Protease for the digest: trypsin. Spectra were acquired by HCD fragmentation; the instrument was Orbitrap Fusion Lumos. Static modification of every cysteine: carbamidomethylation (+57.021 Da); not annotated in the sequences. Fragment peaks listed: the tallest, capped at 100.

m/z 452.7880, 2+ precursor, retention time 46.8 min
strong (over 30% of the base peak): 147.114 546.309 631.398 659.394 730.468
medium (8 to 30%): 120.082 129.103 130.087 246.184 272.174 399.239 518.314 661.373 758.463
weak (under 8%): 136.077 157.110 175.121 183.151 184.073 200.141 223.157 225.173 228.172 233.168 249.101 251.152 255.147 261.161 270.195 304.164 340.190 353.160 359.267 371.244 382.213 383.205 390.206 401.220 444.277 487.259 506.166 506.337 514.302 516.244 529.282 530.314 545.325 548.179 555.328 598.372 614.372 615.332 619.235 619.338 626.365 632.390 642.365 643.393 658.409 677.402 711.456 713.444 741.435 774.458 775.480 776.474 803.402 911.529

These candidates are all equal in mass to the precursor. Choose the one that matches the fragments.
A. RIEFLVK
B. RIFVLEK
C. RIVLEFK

Pick A, RIEFLVK.

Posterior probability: 0.99
Ions assigned: 120.08 [F immonium], 129.10 [y1-H2O], 130.09 [y1-NH3], 147.11 [y1], 228.17 [y2-H2O], 233.17 [internal FL-CO], 246.18 [y2], 261.16 [internal FL], 270.20 [b2], 359.27 [y3], 371.24 [a3], 382.21 [b3-NH3], 390.21 [internal IEF], 399.24 [b3], 444.28 [precursor-NH3^2+], 506.34 [y4], 518.31 [a4], 529.28 [b4-NH3], 546.31 [b4], 631.40 [a5], 642.37 [b5-NH3], 659.39 [b5], 730.47 [a6], 741.44 [b6-NH3], 758.46 [b6]